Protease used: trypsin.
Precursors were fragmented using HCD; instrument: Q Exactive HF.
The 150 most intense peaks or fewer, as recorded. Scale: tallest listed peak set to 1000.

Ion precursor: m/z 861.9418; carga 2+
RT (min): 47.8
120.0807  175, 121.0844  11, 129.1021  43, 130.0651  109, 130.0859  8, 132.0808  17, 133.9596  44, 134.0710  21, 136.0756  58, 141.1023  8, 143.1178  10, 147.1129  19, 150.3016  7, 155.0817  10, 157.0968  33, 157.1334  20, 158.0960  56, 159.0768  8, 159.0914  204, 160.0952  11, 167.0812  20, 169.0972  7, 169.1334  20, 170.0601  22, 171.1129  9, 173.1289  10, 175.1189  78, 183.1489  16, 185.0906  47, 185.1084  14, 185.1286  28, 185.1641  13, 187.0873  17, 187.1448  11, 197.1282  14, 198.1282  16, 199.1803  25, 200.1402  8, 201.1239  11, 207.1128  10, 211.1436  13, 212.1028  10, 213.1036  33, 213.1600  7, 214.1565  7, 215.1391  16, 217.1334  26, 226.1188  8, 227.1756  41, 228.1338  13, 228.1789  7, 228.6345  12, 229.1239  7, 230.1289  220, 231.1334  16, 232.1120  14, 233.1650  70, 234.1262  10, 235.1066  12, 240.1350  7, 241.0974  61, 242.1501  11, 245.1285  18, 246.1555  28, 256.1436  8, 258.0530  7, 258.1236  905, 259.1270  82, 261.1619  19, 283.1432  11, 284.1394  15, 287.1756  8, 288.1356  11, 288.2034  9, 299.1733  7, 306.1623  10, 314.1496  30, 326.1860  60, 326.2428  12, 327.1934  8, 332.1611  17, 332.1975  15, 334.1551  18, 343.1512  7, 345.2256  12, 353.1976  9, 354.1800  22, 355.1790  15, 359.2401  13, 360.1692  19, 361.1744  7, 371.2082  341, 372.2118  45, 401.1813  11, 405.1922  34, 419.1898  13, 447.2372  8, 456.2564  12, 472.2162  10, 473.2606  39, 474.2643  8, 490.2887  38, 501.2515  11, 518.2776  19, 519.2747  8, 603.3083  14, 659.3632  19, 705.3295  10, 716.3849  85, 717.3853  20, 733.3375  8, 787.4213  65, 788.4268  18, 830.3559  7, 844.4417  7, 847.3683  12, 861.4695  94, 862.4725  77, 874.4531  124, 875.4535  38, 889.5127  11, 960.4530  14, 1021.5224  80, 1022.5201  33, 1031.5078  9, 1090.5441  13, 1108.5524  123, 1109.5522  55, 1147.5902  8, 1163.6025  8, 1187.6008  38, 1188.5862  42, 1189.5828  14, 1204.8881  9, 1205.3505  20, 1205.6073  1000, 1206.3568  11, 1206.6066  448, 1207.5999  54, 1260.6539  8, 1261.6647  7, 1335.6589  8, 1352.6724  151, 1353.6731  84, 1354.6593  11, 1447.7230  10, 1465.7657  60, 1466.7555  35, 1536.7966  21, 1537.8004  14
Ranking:
- WALFPSFSAGWNIAR (confidence 0.99)
Elemental formula: C84H115N21O19
Monoisotopic mass: 1721.8678 Da
Share of listed intensity explained: 76%
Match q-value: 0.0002
Observed mass: 1721.869 Da
Peak assignments: 175.12 = y1, 246.16 = y2, 359.24 = y3, 659.36 = y5, 716.38 = y6, 787.42 = y7, 874.45 = y8, 1021.52 = y9, 1108.55 = y10, 1205.61 = y11, 603.31 = y11++, 1352.67 = y12, 1465.77 = y13, 1536.80 = y14, 258.12 = b2, 371.21 = b3, 518.28 = b4, 456.26 = y4-NH3, 1090.54 = y10-H2O, 1187.60 = y11-H2O, 1188.59 = y11-NH3, 1335.66 = y12-NH3, 353.20 = b3-H2O, 230.13 = a2, 157.10 = int. PS-CO, 157.13 = int. AL-CO, 159.08 = int. SA, 167.08 = int. PS-H2O, 185.09 = int. PS, 185.13 = int. AL, 200.14 = int. NI-CO, 207.11 = int. SF-CO, 217.13 = int. FP-CO, 228.13 = int. NI, 233.17 = int. LF-CO, 235.11 = int. SF, 245.13 = int. FP, 261.16 = int. LF, 299.17 = int. NIA, 314.15 = int. FPS-H2O, 332.16 = int. FPS, 332.20 = int. ALF, 419.19 = int. PSFS, 120.08 = imm. F, 159.09 = imm. W, 121.08 = imm. F iso1, 160.10 = imm. W iso1, 231.13 = a2 iso1, 259.13 = b2 iso1, 372.21 = b3 iso1, 717.39 = y6 iso1, 788.43 = y7 iso1, 875.45 = y8 iso1, 1022.52 = y9 iso1, 1109.55 = y10 iso1, 1189.58 = y11-NH3 iso1, 1206.61 = y11 iso1, 1207.60 = y11 iso2, 1353.67 = y12 iso1, 1537.80 = y14 iso1